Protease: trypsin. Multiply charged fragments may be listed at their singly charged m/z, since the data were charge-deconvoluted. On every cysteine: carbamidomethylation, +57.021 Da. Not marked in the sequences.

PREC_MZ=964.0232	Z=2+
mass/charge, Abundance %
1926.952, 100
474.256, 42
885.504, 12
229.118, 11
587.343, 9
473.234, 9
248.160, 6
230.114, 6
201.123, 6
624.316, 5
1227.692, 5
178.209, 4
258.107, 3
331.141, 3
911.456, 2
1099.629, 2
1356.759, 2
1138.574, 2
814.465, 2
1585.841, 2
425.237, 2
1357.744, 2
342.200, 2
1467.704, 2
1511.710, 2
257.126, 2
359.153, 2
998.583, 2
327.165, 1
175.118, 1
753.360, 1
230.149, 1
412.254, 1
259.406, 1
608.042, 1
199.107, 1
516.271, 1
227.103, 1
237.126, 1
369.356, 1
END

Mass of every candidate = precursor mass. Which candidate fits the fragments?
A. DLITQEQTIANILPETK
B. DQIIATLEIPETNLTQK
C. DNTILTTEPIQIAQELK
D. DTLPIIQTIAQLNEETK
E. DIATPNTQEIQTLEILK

A
The matched b and y ions number 11 for A, 0 for B, 0 for C, 1 for D and 2 for E.

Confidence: high, 99%
Interpreted peaks: 199.107 = internal-PE-CO, 201.123 = a2, 227.103 = internal-PE, 229.118 = b2, 230.114 = internal-TQ, 230.149 = y2-H2O, 248.160 = y2, 258.107 = internal-QE, 342.200 = b3, 359.153 = internal-TQE, 412.254 = internal-IANI, 425.237 = b4-H2O, 474.256 = y4, 587.343 = y5, 814.465 = y7, 885.504 = y8, 911.456 = b8-H2O, 998.583 = y9, 1099.629 = y10, 1227.692 = y11, 1585.841 = y14